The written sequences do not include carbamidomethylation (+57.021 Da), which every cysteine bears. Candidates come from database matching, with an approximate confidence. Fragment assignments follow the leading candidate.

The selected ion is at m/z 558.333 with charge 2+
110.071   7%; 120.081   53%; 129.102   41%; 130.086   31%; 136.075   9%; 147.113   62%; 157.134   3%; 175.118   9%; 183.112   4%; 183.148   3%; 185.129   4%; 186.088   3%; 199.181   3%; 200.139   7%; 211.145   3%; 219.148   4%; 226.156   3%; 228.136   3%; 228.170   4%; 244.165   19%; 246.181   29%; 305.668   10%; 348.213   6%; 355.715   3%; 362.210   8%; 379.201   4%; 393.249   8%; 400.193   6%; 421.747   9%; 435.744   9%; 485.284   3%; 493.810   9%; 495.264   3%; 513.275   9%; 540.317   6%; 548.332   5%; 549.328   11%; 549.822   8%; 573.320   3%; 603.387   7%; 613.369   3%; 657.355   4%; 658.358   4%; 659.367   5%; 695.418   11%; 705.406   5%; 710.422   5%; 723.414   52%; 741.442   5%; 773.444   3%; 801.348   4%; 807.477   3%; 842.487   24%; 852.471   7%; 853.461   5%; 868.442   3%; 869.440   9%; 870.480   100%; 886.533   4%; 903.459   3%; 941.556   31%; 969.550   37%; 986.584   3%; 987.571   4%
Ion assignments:
147.11,y1 +K
246.18,y2 +V
393.25,y3 +F
603.39,y5 +PL
493.81,y8++ +NRL
400.19,b3 +ENR
513.28,b4 +L
305.67,b5++ +P
723.41,b6 +L
362.21,b6++
870.48,b7 +F
435.74,b7++
969.55,b8 +V
129.10,y1-H2O
130.09,y1-NH3
228.17,y2-H2O
495.26,b4-H2O
705.41,b6-H2O
852.47,b7-H2O
853.46,b7-NH3
485.28,a4
695.42,a6
842.49,a7
941.56,a8
549.33,p-H2O++
549.82,p-NH3++
183.15,internal LP-CO
211.15,internal LP
120.08,imm(F)
Sequences that fit:
* ENRLPLFVK: 99%
PTMs: none
Formula: C52H86N14O13
Theoretical neutral mass: 1114.6499 Da
Backbone bonds with an ion: 7 of 8
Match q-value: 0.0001
Observed mass: 1114.651 Da
Residues whose order the peaks leave open: N2-R3

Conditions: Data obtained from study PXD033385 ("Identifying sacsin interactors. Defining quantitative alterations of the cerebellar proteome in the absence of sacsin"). The study's record names Homo sapiens and Mus musculus. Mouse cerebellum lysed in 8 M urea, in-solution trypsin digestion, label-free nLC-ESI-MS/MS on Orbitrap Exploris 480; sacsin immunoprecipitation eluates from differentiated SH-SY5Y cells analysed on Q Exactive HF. Sample conditions: strain: C57BL/6; material: cerebellum; genotype: wild type; extract: whole tissue lysate (8 M urea); method: Orbitrap Exploris 480. Proteolysis: trypsin. How were the ions fragmented? By HCD.